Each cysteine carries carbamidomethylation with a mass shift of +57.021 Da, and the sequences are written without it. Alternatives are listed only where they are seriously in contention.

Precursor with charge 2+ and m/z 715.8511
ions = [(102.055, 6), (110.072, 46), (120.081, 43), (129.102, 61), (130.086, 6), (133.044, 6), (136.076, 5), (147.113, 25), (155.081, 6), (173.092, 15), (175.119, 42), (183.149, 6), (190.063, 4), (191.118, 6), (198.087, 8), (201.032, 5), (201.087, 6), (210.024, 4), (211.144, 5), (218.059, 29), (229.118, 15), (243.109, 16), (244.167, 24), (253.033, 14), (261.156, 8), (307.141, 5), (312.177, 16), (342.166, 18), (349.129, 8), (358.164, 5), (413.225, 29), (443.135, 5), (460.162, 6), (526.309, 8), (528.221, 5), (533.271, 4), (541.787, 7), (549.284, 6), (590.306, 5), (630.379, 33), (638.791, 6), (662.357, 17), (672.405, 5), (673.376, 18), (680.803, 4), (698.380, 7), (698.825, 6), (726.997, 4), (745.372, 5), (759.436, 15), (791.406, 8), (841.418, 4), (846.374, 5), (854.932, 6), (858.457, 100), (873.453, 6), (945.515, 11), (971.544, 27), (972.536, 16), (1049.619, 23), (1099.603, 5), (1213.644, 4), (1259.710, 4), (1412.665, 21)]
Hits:
* GCNQLGQFLTHR 0.99
Chemical formula: C60H95N21O18S
Monoisotopic mass: 1429.6885 Da
Bonds covered: 9 of 11
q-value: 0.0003
Peak assignments: y1 175.119 | y2 312.177 | y3 413.225 | y4 526.309 | y5 673.376 | y7 858.457 | y8 971.544 | y9 1099.603 | y10 1213.644 | b2 218.059 | b4 460.162 | y9-NH3^2 541.787 | b4-NH3 443.135 | a2 190.063 | internal NQ 243.109 | imm H 110.072 | imm F 120.081 | imm C(cam) 133.044

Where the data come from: In terms of species, the sample is from Nematostella vectensis. Digest: trypsin. The peptides were measured on Q Exactive. Fragments with a clear isotope pattern were recalculated as singly charged ions.